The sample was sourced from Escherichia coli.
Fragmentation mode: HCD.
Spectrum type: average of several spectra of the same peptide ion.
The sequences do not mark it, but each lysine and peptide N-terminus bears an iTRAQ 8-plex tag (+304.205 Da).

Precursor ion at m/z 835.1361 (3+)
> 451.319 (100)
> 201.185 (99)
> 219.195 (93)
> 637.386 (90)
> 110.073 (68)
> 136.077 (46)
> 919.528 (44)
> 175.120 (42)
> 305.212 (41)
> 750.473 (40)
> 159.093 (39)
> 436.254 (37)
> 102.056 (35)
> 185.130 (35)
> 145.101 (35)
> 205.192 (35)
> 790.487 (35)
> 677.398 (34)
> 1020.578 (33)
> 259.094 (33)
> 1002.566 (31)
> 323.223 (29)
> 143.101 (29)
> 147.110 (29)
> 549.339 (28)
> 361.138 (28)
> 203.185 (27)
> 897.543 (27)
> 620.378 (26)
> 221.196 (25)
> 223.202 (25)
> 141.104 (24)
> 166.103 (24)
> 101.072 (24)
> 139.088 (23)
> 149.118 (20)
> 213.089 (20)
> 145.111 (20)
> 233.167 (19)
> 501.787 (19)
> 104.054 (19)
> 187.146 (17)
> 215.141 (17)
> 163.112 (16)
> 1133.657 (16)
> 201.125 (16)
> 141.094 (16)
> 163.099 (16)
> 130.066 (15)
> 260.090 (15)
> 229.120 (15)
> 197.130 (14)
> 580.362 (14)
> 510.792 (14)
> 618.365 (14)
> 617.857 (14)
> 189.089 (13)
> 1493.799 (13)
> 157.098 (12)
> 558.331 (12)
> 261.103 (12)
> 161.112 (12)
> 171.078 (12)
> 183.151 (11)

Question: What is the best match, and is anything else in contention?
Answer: MIAGLETITSGDLFIGEK
Confidence in the match: secure, 99%

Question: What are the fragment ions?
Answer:
immonium E	102.056
immonium M	104.054
internal-SGD	260.090
whole tag	305.212
internal-TSGD	361.138
b1	436.254
y1	451.319
b2	549.339
y2	580.362
b3	620.378
y3	637.386
b4	677.398
y4	750.473
b5	790.487
y5	897.543
b6	919.528
b7-H2O	1002.566
b7	1020.578
b8	1133.657
b12	1493.799